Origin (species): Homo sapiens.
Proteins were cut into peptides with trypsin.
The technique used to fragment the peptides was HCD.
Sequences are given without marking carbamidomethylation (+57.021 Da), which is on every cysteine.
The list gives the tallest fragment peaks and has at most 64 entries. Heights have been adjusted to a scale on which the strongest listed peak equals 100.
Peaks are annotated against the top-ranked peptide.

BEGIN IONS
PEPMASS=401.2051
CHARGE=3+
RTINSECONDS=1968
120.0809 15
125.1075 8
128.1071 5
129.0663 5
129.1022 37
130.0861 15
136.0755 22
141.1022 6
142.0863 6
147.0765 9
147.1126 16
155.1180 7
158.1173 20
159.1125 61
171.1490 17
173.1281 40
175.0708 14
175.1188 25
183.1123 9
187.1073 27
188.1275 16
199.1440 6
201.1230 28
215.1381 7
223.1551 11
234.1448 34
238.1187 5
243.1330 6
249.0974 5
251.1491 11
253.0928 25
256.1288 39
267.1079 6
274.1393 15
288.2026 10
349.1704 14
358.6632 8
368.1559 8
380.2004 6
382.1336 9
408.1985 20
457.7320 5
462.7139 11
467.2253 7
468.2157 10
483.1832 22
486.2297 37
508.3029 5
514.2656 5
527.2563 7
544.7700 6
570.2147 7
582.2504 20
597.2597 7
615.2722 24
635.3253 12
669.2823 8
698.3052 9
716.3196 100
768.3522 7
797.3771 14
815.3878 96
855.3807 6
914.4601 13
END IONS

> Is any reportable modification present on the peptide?
Yes, this peptide has deamidation on Q7.

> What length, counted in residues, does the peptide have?
Number of residues: 11.

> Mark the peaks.
129.1022 y1-H2O, 130.0861 y1-NH3, 147.0765 int. SS-CO, 147.1126 y1, 159.1125 int. SV-CO, 171.1490 int. VV-CO, 173.1281 a2, 175.0708 int. SS, 183.1123 b2-H2O, 187.1073 int. SV, 199.1440 int. VV, 201.1230 b2, 234.1448 y2, 253.0928 int. HD, 256.1288 int. SSV-H2O, 267.1079 int. Q[Deamidated]H, 274.1393 int. SSV, 349.1704 y3, 358.6632 y6^2+, 368.1559 int. TQ[Deamidated]H, 382.1336 int. Q[Deamidated]HD, 408.1985 y7^2+, 457.7320 y8^2+, 467.2253 int. VTQ[Deamidated]H, 468.2157 y4-H2O, 483.1832 int. TQ[Deamidated]HD, 486.2297 y4, 597.2597 y5-H2O, 615.2722 y5, 698.3052 y6-H2O, 716.3196 y6, 797.3771 y7-H2O, 815.3878 y7, 914.4601 y8

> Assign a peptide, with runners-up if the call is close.
LSSVVTQ[Deamidated]HDSK
Conf.: 99%
Alternatives: none in contention

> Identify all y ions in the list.
y1, y2, y3, y4, y5, y6, y7 and y8.

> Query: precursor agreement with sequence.
The m/z calculates to 401.2068, so the error is -4.3 ppm.